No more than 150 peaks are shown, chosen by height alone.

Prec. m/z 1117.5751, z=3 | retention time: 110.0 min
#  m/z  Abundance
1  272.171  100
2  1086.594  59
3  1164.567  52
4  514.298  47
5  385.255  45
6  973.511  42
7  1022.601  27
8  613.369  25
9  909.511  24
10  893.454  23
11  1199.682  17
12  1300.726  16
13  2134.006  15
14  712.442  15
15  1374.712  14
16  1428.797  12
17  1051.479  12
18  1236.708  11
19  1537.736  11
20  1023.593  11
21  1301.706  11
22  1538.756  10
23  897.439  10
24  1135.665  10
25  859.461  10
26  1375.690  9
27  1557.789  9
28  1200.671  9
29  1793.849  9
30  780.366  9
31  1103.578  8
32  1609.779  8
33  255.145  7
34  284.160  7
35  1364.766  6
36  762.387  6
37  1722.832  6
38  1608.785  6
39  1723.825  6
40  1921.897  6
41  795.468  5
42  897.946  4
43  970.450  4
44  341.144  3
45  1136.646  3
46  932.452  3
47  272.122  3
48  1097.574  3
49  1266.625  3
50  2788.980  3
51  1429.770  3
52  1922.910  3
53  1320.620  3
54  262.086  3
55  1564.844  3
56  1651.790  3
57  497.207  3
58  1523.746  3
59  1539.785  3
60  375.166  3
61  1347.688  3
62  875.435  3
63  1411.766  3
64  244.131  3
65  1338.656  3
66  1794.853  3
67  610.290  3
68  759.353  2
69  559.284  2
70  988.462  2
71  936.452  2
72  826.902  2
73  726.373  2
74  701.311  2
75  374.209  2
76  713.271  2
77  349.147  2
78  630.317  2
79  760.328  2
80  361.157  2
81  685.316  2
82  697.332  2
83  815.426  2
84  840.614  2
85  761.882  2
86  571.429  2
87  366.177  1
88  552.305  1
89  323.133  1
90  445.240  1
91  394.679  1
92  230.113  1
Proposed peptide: DGVPVSPFHDIPLYANAEQTILNM[+15.9949]VVEIPR [99%]
Mods: oxidation on M24
Calculated mass: 3349.7017 Da
Explained intensity: 74%
Backbone bonds with an ion: 20 of 29
Neutral mass: 3349.703 Da
Stretches of unproven order: D1-V3, P4-H9, P12-L13, P29-R30
Assignments: QT internal (230.113), a3 (244.131), y2-NH3 (255.145), NM[+15.9949] internal (262.086), b3 (272.122), y2 (272.171), PVS internal (284.160), YAN internal (349.147), HDI internal (366.177), PLY internal (374.209), LNM[+15.9949] internal (375.166), y3 (385.255), PLYA internal (445.240), y4 (514.298), PLYAN internal (559.284), y5 (613.369), y6 (712.442), y7-CH4SO (795.468), y7 (859.461), b17(2+) (897.439), b17(2+)+i (897.946), y8-CH4SO (909.511), b9 (936.452), y8 (973.511), y9-CH4SO (1022.601), b10 (1051.479), y9 (1086.594), b11 (1164.567), y10 (1199.682), y11 (1300.726), b13 (1374.712), y12-NH3 (1411.766), y12 (1428.797), b14 (1537.736), b15 (1608.785), b15+i (1609.779), b16 (1722.832), b16+i (1723.825), b17 (1793.849), b17+i (1794.853), b20-H2O (2134.006)

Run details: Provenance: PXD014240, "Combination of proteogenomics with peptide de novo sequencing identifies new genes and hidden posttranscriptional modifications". Organism(s): Sordaria macrospora. Conditions of this sample: strain: R19027 (wild type); genotype: wild type; genome: PRJNA391581; material: mycelium; time: 7 days; medium: BMM liquid medium; method: trypsin digestion, pH 8. The proteins had been digested by trypsin.